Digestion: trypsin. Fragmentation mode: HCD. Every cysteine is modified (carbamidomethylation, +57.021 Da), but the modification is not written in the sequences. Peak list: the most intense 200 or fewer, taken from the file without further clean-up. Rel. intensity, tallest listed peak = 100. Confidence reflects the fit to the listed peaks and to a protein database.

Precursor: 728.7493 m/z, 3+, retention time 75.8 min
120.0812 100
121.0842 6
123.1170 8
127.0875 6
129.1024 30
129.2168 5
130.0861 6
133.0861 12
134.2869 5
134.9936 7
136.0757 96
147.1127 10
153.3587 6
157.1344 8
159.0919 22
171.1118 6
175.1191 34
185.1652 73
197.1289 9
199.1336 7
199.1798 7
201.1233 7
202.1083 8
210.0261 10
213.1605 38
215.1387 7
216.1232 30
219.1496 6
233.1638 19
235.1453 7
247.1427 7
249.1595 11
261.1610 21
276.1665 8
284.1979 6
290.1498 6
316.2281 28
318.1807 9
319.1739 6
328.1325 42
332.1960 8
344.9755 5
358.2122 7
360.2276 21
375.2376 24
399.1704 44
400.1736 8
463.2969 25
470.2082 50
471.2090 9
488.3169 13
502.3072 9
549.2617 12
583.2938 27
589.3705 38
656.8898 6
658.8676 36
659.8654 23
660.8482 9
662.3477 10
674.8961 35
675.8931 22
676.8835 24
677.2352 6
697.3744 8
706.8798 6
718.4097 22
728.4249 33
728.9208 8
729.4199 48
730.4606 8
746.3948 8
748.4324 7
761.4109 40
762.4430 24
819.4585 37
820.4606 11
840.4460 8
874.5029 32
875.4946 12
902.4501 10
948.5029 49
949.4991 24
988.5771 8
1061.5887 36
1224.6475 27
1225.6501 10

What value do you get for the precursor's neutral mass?
The neutral mass is 2183.226 Da, from (m/z − 1.00728) × 3.

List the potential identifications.
LVFLAAFVVYLETETLVTR
P(correct): 99%

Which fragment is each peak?
F immonium (120.0812), F immonium 13C (121.0842), Y immonium (136.0757), y1 (175.1191), a2 (185.1652), internal TL-H2O (197.1289), internal VT (201.1233), b2 (213.1605), internal TL (215.1387), internal VF-CO (219.1496), internal FL-CO (233.1638), internal VF (247.1427), internal FL (261.1610), y2 (276.1665), internal AAF (290.1498), internal AFV (318.1807), internal FLA (332.1960), y3-NH3 (358.2122), b3 (360.2276), y3 (375.2376), y4 (488.3169), y5 (589.3705), y6 (718.4097), b7 (762.4430), y7 (819.4585), y7 13C (820.4606), y8 (948.5029), y8 13C (949.4991), y9 (1061.5887), y10 (1224.6475), y10 13C (1225.6501)